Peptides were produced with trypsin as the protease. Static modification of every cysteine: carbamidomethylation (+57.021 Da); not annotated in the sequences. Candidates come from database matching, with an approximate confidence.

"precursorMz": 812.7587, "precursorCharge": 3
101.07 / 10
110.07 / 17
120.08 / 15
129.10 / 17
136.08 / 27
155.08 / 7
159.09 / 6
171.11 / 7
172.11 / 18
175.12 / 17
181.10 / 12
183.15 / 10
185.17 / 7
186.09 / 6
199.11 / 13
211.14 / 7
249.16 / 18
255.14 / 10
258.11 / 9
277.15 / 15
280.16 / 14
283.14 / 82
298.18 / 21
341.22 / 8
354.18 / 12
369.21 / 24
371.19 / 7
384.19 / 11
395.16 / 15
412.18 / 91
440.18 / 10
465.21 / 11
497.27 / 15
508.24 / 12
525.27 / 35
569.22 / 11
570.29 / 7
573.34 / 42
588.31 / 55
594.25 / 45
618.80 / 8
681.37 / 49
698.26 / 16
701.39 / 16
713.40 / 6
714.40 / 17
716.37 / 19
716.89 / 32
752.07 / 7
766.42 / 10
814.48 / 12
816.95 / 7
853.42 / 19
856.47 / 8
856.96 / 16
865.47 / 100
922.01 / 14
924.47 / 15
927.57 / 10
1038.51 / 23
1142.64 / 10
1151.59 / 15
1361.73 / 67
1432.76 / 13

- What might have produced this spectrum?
  (-17.03)-QAPGQELPTVAPILNAHQPSTQR
Probability correct: 99%

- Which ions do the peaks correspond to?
  101.07 = Q immonium, 110.07 = H immonium, 155.08 = a2, 171.11 = int VA, 175.12 = y1, 181.10 = int PT-H2O, 183.15 = int LP-CO, 186.09 = int GQ, 199.11 = int PT, 211.14 = int LP, 258.11 = int QE, 280.16 = int PTV-H2O, 283.14 = int PGQ, 298.18 = int PTV, 341.22 = int ILN, 354.18 = int APGQ, 369.21 = int PTVA, 371.19 = int QEL, 412.18 = int PGQE, 465.21 = b5, 525.27 = int PGQEL, 588.31 = y5, 594.25 = b6, 681.37 = y12^2, 716.37 = y6, 716.89 = y13^2, 752.07 = y21^3, 766.42 = y14^2, 816.95 = y15^2, 853.42 = y7, 856.47 = y16-H2O^2, 856.96 = y16-NH3^2, 865.47 = y16^2, 922.01 = y17^2, 924.47 = y8, 1038.51 = y9, 1151.59 = y10, 1361.73 = y12, 1432.76 = y13